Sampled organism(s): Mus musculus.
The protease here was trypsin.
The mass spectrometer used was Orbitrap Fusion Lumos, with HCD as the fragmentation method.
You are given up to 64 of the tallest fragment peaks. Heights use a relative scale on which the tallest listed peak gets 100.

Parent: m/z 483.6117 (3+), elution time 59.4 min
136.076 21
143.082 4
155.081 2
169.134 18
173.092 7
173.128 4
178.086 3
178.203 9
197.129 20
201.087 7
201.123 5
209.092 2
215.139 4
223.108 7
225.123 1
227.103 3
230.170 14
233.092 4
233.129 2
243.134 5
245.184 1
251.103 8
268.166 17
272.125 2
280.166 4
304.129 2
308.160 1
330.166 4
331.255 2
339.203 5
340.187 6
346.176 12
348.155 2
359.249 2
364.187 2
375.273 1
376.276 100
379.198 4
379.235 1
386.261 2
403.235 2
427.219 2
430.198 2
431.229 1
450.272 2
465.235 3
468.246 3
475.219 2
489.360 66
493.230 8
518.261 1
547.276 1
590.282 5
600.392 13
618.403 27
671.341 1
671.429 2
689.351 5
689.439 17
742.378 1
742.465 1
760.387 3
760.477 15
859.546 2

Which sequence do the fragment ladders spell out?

With m/z 483.6117 and charge 3+, the precursor has a neutral mass of 1447.813 Da.

y ladder (C-terminus first), start = water + proton (19.018):
y1 376.276: +357.258 = K(+229.16)
y2 489.360: +113.084 = L/I
y3 618.403: +129.043 = E
y4 689.439: +71.036 = A
y5 760.477: +71.038 = A
y6 859.546: +99.069 = V
Between the last y ion and the whole peptide (MH+): 589.27 = residues not identified by this step

b ions, from the N-terminus, starting at a proton (1.007):
b2 251.103: +250.096 = a gap that fits S + Y (order open)
b3 364.187: +113.084 = L/I
b4 493.230: +129.043 = E
b5 590.282: +97.052 = P
b6 689.351: +99.069 = V
b7 760.387: +71.036 = A

So far the sequence reads <250.096>LEPVAAELK(+229.16), with masses in place of the unread parts. I and L are not distinguished.

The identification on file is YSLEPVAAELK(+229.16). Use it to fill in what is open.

250.096 Da is YS, whose residues add up to 250.095.
Peptide mass: 1447.813 Da (calculated).

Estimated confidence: 0.99
Assigned peaks: y1 (376.28) | y2 (489.36) | y2(2+) (245.18) | y3 (618.40) | y4 (689.44) | y5 (760.48) | y6 (859.55) | b2 (251.10) | b3 (364.19) | b4 (493.23) | b5 (590.28) | b6 (689.35) | b7 (760.39) | y1-NH3 (359.25) | y3-H2O (600.39) | y4-H2O (671.43) | y5-H2O (742.47) | b2-H2O (233.09) | b3-H2O (346.18) | b4-H2O (475.22) | b6-H2O (671.34) | b7-H2O (742.38) | a2 (223.11) | a4 (465.24) | internal-AA (143.08) | internal-PV-CO (169.13) | internal-AE-CO (173.09) | internal-SL-CO (173.13) | internal-PV (197.13) | internal-AE (201.09) | internal-SL (201.12) | internal-EP-H2O (209.09) | internal-LE-CO (215.14) | internal-LE-H2O (225.12) | internal-EP (227.10) | internal-LE (243.13) | internal-PVA (268.17) | internal-AAE (272.13) | internal-SLE (330.17) | internal-PVAA (339.20) | internal-LEP (340.19) | internal-SLEP (427.22) | internal-PVAAE (468.25) | imm(Y) (136.08) | cleaved tag (230.17)